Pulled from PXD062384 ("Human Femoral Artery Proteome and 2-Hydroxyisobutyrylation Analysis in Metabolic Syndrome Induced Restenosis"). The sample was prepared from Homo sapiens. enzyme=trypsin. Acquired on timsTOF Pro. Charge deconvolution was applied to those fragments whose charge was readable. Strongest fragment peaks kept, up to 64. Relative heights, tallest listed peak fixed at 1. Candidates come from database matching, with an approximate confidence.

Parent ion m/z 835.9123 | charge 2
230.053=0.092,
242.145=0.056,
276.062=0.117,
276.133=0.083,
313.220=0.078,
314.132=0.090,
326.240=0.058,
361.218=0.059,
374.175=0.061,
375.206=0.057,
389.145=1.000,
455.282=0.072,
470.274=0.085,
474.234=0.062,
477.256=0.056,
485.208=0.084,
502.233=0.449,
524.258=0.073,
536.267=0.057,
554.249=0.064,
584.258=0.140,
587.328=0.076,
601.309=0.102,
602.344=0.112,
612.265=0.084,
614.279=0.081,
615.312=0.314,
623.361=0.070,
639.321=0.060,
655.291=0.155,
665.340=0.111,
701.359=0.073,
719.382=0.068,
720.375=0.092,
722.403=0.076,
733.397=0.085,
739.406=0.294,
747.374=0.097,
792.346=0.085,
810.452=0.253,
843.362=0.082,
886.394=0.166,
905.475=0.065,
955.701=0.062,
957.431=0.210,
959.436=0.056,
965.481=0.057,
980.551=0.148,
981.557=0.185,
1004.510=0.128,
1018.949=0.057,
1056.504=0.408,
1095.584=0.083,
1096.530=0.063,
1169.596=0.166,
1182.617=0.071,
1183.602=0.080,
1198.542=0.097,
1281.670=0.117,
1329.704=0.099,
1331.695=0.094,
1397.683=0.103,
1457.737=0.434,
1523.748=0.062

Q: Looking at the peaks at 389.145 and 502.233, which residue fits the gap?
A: The residue matching the gap of 113.088 is leucine or isoleucine (L/I), residue mass 113.084.

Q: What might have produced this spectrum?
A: IC(+57.02)DLLVANNHFAHF [0.99]

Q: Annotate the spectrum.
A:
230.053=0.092 [?],
242.145=0.056 [?],
276.062=0.117 [?],
276.133=0.083 [?],
313.220=0.078 [?],
314.132=0.090 [?],
326.240=0.058 [?],
361.218=0.059 [?],
374.175=0.061 [y3+],
375.206=0.057 [?],
389.145=1.000 [b3+],
455.282=0.072 [?],
470.274=0.085 [?],
474.234=0.062 [a4+],
477.256=0.056 [?],
485.208=0.084 [?],
502.233=0.449 [b4+],
524.258=0.073 [?],
536.267=0.057 [?],
554.249=0.064 [?],
584.258=0.140 [?],
587.328=0.076 [?],
601.309=0.102 [?],
602.344=0.112 [?],
612.265=0.084 [?],
614.279=0.081 [?],
615.312=0.314 [b5+],
623.361=0.070 [?],
639.321=0.060 [?],
655.291=0.155 [?],
665.340=0.111 [?],
701.359=0.073 [?],
719.382=0.068 [?],
720.375=0.092 [?],
722.403=0.076 [?],
733.397=0.085 [?],
739.406=0.294 [?],
747.374=0.097 [?],
792.346=0.085 [?],
810.452=0.253 [?],
843.362=0.082 [?],
886.394=0.166 [y7+],
905.475=0.065 [?],
955.701=0.062 [?],
957.431=0.210 [y8+],
959.436=0.056 [?],
965.481=0.057 [?],
980.551=0.148 [?],
981.557=0.185 [?],
1004.510=0.128 [?],
1018.949=0.057 [?],
1056.504=0.408 [y9+],
1095.584=0.083 [?],
1096.530=0.063 [?],
1169.596=0.166 [y10+],
1182.617=0.071 [?],
1183.602=0.080 [?],
1198.542=0.097 [?],
1281.670=0.117 [?],
1329.704=0.099 [?],
1331.695=0.094 [?],
1397.683=0.103 [y12+],
1457.737=0.434 [?],
1523.748=0.062 [?]

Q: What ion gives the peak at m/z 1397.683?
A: It is y12+ at m/z 1397.683: the last 12 residues (DLLVANNHFAHF), charge 1+.

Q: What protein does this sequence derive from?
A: Inter-alpha-trypsin inhibitor heavy chain H1 (ITIH1, P19827), residues 267 to 280.

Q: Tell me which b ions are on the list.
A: b3, b4 and b5.

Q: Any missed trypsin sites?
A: No missed cleavages.